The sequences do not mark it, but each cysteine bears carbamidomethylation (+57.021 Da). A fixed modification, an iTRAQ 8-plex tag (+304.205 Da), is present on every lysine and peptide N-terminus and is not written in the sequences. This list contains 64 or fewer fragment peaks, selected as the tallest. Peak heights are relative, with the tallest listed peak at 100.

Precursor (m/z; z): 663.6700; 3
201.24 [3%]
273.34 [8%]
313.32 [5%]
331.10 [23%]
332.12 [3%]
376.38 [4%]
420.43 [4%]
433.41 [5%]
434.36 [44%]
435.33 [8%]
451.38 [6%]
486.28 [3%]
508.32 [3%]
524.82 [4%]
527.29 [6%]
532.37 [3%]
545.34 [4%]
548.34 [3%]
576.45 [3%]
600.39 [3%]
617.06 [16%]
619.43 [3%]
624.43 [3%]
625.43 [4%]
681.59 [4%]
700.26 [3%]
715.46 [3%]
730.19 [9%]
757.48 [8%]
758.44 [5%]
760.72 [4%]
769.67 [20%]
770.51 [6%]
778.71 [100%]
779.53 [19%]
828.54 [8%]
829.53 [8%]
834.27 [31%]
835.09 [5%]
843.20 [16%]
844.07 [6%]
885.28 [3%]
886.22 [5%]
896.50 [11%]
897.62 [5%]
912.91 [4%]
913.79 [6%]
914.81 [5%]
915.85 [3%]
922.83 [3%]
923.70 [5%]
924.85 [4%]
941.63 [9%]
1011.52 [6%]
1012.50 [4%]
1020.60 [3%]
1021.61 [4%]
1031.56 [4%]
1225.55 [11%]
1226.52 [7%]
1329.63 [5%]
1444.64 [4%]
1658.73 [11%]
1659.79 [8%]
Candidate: EPPEAIW[Oxidation]ADDVDRR
Estimated confidence: moderate
Measured neutral mass: 1987.988 Da
Peak assignments:
201.24 [3%] <unassigned>
273.34 [8%] <y_4 2+>
313.32 [5%] <y_2-H2O>
331.10 [23%] <y_5 2+>
332.12 [3%] <unassigned>
376.38 [4%] <unassigned>
420.43 [4%] <unassigned>
433.41 [5%] <unassigned>
434.36 [44%] <b_1>
435.33 [8%] <b_1 M+1>
451.38 [6%] <unassigned>
486.28 [3%] <unassigned>
508.32 [3%] <unassigned>
524.82 [4%] <y_8 2+>
527.29 [6%] <y_4-H2O>
532.37 [3%] <unassigned>
545.34 [4%] <y_4>
548.34 [3%] <unassigned>
576.45 [3%] <unassigned>
600.39 [3%] <a_3>
617.06 [16%] <y_10 2+>
619.43 [3%] <unassigned>
624.43 [3%] <unassigned>
625.43 [4%] <unassigned>
681.59 [4%] <y_11 2+>
700.26 [3%] <unassigned>
715.46 [3%] <unassigned>
730.19 [9%] <y_12 2+>
757.48 [8%] <unassigned>
758.44 [5%] <unassigned>
760.72 [4%] <unassigned>
769.67 [20%] <y_13-H2O 2+>
770.51 [6%] <unassigned>
778.71 [100%] <y_13 2+>
779.53 [19%] <unassigned>
828.54 [8%] <b_5>
829.53 [8%] <unassigned>
834.27 [31%] <unassigned>
835.09 [5%] <unassigned>
843.20 [16%] <unassigned>
844.07 [6%] <unassigned>
885.28 [3%] <unassigned>
886.22 [5%] <unassigned>
896.50 [11%] <unassigned>
897.62 [5%] <unassigned>
912.91 [4%] <unassigned>
913.79 [6%] <unassigned>
914.81 [5%] <unassigned>
915.85 [3%] <unassigned>
922.83 [3%] <unassigned>
923.70 [5%] <unassigned>
924.85 [4%] <unassigned>
941.63 [9%] <b_6>
1011.52 [6%] <unassigned>
1012.50 [4%] <unassigned>
1020.60 [3%] <unassigned>
1021.61 [4%] <unassigned>
1031.56 [4%] <y_8-NH3>
1225.55 [11%] <unassigned>
1226.52 [7%] <unassigned>
1329.63 [5%] <b_9>
1444.64 [4%] <b_10>
1658.73 [11%] <b_12>
1659.79 [8%] <b_12 M+1>

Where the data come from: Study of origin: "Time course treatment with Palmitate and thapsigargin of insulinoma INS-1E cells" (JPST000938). Sample: Rattus rattus. Experimental condition: material: INS-1E insulinoma cells; strain: INS-1E. Enzyme: trypsin. Data were collected with CID fragmentation on LTQ Orbitrap Velos. Low-resolution MS/MS; allow 0.5 m/z on fragment masses.